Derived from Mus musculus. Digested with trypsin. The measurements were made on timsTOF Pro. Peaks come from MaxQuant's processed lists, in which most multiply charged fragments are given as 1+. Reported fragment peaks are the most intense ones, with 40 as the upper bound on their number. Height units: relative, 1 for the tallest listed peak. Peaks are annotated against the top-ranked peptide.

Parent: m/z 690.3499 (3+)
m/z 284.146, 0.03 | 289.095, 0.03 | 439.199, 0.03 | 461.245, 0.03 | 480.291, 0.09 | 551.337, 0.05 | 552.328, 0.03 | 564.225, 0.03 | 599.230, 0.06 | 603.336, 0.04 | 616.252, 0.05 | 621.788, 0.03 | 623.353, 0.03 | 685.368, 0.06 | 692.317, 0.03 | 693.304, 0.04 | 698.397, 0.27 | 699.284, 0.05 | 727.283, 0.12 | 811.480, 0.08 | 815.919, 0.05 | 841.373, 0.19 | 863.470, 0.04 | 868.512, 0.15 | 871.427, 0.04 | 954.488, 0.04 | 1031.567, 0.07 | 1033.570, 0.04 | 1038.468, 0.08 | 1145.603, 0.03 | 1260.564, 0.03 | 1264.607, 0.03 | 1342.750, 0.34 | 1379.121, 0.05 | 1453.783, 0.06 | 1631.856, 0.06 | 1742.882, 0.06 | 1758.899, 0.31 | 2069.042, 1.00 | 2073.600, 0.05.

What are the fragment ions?
y4+: 480.29
y5+: 551.34
y6+: 698.40
y7+: 811.48
y8+: 868.51
y9+: 1031.57
y10++: 623.35
y11+: 1342.75
y13++: 815.92
y14+: 1758.90
b3+: 439.20
b4+: 599.23
b5+: 727.28
b7+: 1038.47
y12-NH3+: 1453.78
y14-NH3++: 871.43
p+: 2069.04
int QC[Carbamidomethyl]: 289.10
int FQC[Carbamidomethyl]Q: 564.23

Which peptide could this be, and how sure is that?
YFQC[Carbamidomethyl]QPK[hydroxyisobutyryl]YGLFAPVHK
Certainty: 0.90